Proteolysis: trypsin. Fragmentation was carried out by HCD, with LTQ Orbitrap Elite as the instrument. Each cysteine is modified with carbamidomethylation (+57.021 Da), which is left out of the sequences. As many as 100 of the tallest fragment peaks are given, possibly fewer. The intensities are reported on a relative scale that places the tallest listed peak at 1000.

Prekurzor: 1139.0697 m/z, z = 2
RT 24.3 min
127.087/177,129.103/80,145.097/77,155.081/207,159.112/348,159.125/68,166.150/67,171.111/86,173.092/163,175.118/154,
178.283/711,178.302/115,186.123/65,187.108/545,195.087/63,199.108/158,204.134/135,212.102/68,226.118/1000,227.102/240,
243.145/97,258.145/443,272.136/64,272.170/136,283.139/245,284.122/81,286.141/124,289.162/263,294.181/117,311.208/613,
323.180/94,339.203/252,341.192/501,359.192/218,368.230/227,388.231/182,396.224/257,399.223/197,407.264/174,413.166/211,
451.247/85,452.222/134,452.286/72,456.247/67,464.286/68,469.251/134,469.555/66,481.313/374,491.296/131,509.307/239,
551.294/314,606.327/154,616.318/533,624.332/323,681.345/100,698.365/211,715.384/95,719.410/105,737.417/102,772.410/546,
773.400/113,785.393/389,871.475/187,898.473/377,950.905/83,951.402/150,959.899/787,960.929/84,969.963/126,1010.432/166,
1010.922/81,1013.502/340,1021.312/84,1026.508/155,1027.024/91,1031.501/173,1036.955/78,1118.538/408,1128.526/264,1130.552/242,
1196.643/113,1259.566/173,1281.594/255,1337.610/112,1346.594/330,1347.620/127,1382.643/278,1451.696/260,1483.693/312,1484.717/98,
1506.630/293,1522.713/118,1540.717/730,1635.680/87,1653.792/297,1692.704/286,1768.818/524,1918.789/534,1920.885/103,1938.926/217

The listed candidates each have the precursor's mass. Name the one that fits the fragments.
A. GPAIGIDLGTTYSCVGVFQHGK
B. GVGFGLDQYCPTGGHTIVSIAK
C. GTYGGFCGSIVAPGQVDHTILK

Which one? A, GPAIGIDLGTTYSCVGVFQHGK.

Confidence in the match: high, 99%
Labelled peaks: 127.087 -> a2 | 129.103 -> y1-H2O | 155.081 -> b2 | 171.111 -> int. IG | 186.123 -> y2-H2O | 187.108 -> y2-NH3 | 195.087 -> int. HG | 204.134 -> y2 | 226.118 -> b3 | 286.141 -> int. GID | 311.208 -> a4 | 323.180 -> y3-H2O | 339.203 -> b4 | 341.192 -> y3 | 368.230 -> a5 | 396.224 -> b5 | 399.223 -> int. IGID | 452.222 -> y4-NH3 | 452.286 -> int. PAIGI | 469.251 -> y4 | 481.313 -> a6 | 491.296 -> b6-H2O | 509.307 -> b6 | 606.327 -> b7-H2O | 616.318 -> y5 | 624.332 -> b7 | 698.365 -> y6-NH3 | 715.384 -> y6 | 719.410 -> b8-H2O | 737.417 -> b8 | 772.410 -> y7 | 871.475 -> y8 | 969.963 -> y18(2+) | 1026.508 -> y19(2+) | 1031.501 -> y9 | 1118.538 -> y10 | 1130.552 -> precursor-NH3(2+) | 1281.594 -> y11 | 1382.643 -> y12 | 1483.693 -> y13 | 1522.713 -> y14-H2O | 1540.717 -> y14 | 1653.792 -> y15 | 1768.818 -> y16 | 1938.926 -> y18
Further peaks fit a co-eluting peptide: SVATPEGECSMDDLSFYVNR [z=2] - 175.118 -> y1 | 258.145 -> b3 | 289.162 -> y2 | 359.192 -> b4 | 388.231 -> y3 | 456.247 -> b5 | 551.294 -> y4 | 785.393 -> y6 | 898.473 -> y7 | 1013.502 -> y8 | 1128.526 -> y9 | 1259.566 -> y10 | 1346.594 -> y11 | 1506.630 -> y12 | 1635.680 -> y13 | 1692.704 -> y14 | 1918.789 -> y16